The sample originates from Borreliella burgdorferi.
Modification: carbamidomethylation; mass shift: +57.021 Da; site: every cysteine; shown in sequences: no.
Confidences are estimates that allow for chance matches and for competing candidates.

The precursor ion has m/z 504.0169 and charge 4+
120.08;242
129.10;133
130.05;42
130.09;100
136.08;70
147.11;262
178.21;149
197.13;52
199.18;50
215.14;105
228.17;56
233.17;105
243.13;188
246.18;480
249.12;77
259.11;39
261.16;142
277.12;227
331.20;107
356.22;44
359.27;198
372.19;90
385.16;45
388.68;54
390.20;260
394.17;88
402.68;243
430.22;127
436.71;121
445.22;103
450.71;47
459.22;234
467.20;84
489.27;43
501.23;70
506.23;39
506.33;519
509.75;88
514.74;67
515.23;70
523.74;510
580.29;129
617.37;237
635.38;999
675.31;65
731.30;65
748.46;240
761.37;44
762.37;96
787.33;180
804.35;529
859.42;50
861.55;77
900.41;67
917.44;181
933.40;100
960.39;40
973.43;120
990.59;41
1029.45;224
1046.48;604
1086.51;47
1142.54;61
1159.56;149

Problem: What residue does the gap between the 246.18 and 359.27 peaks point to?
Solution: The gap amounts to 113.09; the matching residue is leucine or isoleucine (L/I) at residue mass 113.08.

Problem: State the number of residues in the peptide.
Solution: The peptide is 16 residues long.

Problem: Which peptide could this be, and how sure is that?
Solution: (ac)-M(ox)KEYGNEIELIEFIVK - 90%

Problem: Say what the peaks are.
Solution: 635.38 y5 | 506.33 y4 | 246.18 y2 | 147.11 y1 | 390.20 internal IEF | 120.08 immonium F | 748.46 y6 | 617.37 y5-H2O | 359.27 y3 | 129.10 y1-H2O | 130.09 y1-NH3 | 372.19 internal IEF-H2O | 861.55 y7 | 136.08 immonium Y | 228.17 y2-H2O | 356.22 internal IEL | 489.27 internal EFIV | 990.59 y8

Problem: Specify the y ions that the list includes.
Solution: y1, y2, y3, y4, y5, y6, y7 and y8.

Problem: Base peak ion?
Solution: That peak, m/z 635.38, is y5: the last 5 residues (EFIVK), charge 1+.

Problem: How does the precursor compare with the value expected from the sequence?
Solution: Error in ppm: +10.3 (calculated m/z 504.0117).

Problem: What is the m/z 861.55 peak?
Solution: The peak at m/z 861.55 is the ion y7, which here means the last 7 residues (LIEFIVK), charge 1+.